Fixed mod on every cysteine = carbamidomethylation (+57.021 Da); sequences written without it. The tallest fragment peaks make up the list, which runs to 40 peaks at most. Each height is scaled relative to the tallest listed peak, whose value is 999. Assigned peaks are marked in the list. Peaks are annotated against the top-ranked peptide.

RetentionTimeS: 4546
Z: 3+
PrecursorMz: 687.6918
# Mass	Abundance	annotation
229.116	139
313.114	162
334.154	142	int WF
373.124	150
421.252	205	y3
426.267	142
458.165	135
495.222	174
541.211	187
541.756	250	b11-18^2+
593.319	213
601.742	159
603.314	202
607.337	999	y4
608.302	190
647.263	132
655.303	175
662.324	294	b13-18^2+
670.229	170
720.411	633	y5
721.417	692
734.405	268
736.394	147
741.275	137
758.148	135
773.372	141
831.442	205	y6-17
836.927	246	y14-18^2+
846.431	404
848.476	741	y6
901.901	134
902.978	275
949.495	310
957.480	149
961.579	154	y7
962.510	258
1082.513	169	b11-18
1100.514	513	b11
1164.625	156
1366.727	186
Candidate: SGLLTSHTTDSLQLWFVR
Confidence: 90%
Next best: none close
Mods: none; Molecular formula: C93H145N25O28; Theoretical neutral mass: 2060.0691 Da; Explained intensity: 44%; Backbone bonds with an ion: 5 of 17; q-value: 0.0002; Organism: Homo sapiens

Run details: The origin of the sample is Homo sapiens. Sample conditions: material: esophagogastric junction tissue. Enzyme: trypsin. Instrument = autoflex.